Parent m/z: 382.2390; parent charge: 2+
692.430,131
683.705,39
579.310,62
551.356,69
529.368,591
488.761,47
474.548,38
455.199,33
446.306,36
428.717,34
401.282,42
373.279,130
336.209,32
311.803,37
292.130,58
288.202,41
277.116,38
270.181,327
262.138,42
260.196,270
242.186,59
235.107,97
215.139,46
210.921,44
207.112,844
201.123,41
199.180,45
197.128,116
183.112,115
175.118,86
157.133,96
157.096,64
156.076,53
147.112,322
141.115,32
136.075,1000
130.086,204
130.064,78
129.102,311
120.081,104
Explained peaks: 147.112 = y1 +K | 260.196 = y2 +L | 373.279 = y3 +L | 529.368 = y5 +GV | 692.430 = y6 +Y | 235.107 = b2 +AY | 292.130 = b3 +G | 129.102 = y1-H2O | 130.086 = y1-NH3 | 242.186 = y2-H2O | 207.112 = a2 | 157.096 = GV internal | 270.181 = GVL internal | 136.075 = immonium Y
Putative peptide: AYGVLLK - almost certain
Modified residues: none
Calculated monoisotopic mass: 762.4640 Da
Mass error: -0.7 ppm
Explained intensity: 75%
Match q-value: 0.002
Source protein: Uncharacterized protein (Mp_3g24700, A0AAF6B4F7)
Location: 120-126
Precursor neutral mass: 762.463 Da

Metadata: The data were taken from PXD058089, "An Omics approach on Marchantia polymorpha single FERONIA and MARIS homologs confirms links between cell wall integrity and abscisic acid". Taxonomy: Marchantia polymorpha. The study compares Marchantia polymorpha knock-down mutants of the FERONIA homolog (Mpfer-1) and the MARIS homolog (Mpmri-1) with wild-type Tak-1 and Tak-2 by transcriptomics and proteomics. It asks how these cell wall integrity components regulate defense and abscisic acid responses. Recorded for this sample: run type: fraction series; material: thallus with rhizoids; pooled conditions: Tak-1, Tak-2, Mpfer-1, Mpmri-1; extract: strong cation exchange fractionation; fraction: SCX fraction 5. Proteolytic enzyme: trypsin. How were the spectra acquired? On Q Exactive Plus, using HCD.